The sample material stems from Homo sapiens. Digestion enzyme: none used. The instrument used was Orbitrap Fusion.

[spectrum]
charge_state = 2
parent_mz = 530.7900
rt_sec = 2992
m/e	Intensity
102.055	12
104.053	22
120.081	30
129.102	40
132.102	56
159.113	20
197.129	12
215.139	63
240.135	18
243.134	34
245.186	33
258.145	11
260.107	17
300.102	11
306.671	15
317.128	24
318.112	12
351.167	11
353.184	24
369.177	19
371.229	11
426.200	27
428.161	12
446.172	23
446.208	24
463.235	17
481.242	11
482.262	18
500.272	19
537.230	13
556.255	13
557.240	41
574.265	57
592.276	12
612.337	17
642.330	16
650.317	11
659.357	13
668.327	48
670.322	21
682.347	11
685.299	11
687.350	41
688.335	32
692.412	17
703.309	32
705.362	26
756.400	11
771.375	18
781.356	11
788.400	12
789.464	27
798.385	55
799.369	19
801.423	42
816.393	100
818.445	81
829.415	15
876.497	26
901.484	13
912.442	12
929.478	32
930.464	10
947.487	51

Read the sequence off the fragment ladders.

The uncharged mass of the precursor at m/z 530.7900 (2+) is 1059.565 Da.

y ions: C-terminus first, starting mass water plus a proton (19.018):
y1 132.102: +113.084 = L/I
y2 245.186: +113.084 = L/I
y 818.445: +573.259 = unidentified residues
y 947.487: +129.042 = E
MH+ minus the last y ion: 113.09 = L/I

The b series is read from the N-terminus and starts from a proton (1.007):
b2 243.134: +242.127 = a gap that may be E + L/I, or K + N (this step gives no order)
b3 371.229: +128.095 = K
b4 500.272: +129.043 = E
b6 688.335: +188.063 = a gap that may be G + M, or S + T (this step gives no order)
b7 816.393: +128.058 = Q
b8 929.478: +113.085 = L/I
Taking water and the last b ion from MH+ leaves 113.08 = L/I

That gives LEKE[188.063]QLL; these steps do not settle the rest. Each L may be isoleucine.

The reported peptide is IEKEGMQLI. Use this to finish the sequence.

GM accounts for the 188.063 gap (calc. 188.062).
Total: 1059.563 Da calculated, 1059.565 Da from the precursor.

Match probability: 99%
Fragment assignments: 816.393 b(7); 818.445 y(7); 215.139 a(2); 132.102 y(1); 798.385 b(7)-H2O; 947.487 y(8); 801.423 y(7)-NH3; 243.134 b(2); 245.186 y(2); 688.335 b(6); 929.478 b(8); 446.208 int KEGM; 317.128 int GMQ; 446.172 int EGMQ; 104.053 imm. M; 670.322 b(6)-H2O; 500.272 b(4); 799.369 b(7)-NH3; 240.135 int EK-H2O; 482.262 b(4)-H2O; 260.107 int MQ; 901.484 a(8); 318.112 int EGM; 102.055 imm. E; 788.400 a(7); 258.145 int EK; 300.102 int EGM-H2O; 371.229 b(3); 930.464 y(8)-NH3